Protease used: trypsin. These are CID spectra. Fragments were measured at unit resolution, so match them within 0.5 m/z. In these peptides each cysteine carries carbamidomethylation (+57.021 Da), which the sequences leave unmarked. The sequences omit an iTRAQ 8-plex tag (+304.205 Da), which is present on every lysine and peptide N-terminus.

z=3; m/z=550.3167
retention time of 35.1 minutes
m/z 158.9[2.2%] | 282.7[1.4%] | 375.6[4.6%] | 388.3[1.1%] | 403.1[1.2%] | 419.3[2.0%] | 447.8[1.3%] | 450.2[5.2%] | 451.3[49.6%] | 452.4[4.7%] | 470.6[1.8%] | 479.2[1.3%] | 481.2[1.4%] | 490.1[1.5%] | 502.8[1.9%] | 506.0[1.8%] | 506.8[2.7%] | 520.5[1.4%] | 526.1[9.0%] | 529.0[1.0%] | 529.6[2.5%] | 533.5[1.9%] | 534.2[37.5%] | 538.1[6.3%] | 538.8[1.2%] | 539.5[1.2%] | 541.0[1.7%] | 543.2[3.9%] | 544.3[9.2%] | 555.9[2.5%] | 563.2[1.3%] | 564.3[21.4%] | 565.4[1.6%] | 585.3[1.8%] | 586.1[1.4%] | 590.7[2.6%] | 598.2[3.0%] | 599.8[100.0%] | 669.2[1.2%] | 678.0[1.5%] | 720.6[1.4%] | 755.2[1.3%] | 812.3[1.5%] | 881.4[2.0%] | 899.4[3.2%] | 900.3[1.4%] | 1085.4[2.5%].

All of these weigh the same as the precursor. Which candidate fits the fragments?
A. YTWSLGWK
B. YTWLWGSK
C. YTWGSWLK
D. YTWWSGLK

Answer: C

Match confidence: 99%
Labelled peaks: 599.8 b7++, 451.3 y1, 534.2 b6-H2O++, 564.3 y2, 544.3 precursor-H2O+++, 450.2 b5++, 452.4 y1 iso1, 375.6 y3++, 543.2 b6++, 899.4 b5, 590.7 b7-H2O++, 1085.4 b6, 158.9 W immonium, 881.4 b5-H2O, 565.4 y2 iso1, 900.3 b5 iso1